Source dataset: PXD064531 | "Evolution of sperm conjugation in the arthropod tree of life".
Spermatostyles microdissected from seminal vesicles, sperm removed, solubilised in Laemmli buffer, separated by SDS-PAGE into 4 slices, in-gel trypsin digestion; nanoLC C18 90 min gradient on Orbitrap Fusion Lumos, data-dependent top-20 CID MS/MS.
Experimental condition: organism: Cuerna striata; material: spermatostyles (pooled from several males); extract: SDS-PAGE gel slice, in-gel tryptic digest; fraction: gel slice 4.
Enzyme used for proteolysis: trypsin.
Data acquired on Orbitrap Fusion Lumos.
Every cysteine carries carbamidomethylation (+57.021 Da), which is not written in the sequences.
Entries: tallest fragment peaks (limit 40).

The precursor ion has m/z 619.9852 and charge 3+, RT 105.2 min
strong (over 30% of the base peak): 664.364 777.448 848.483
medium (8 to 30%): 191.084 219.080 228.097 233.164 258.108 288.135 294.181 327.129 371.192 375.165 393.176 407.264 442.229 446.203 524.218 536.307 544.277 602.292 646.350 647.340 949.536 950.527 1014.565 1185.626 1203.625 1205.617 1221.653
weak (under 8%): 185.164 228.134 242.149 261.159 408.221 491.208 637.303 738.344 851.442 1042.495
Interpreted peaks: 294.181 = y2 +FK | 407.264 = y3 +L | 536.307 = y4 +E | 664.364 = y5 +Q | 777.448 = y6 +I | 848.483 = y7 +A | 949.536 = y8 +T | 1221.653 = y11 +GNT | 219.080 = b2 +MS | 524.218 = b5 +GTF | 637.303 = b6 +I | 646.350 = y5-H2O | 647.340 = y5-NH3 | 1203.625 = y11-H2O | 191.084 = a2 | 233.164 = internal FI-CO | 242.149 = internal IQ | 258.108 = internal QE | 261.159 = internal FI | 371.192 = internal IQE | 393.176 = internal SGTF | 442.229 = internal AIQE
Rank 1: MSGTFIGNTTAIQELFK
Est. probability: 99%
Runners-up: -
Formula: C83H132N20O26S
Theoretical neutral mass: 1856.9342 Da
Precursor error: -0.2 ppm
Observed mass: 1856.934 Da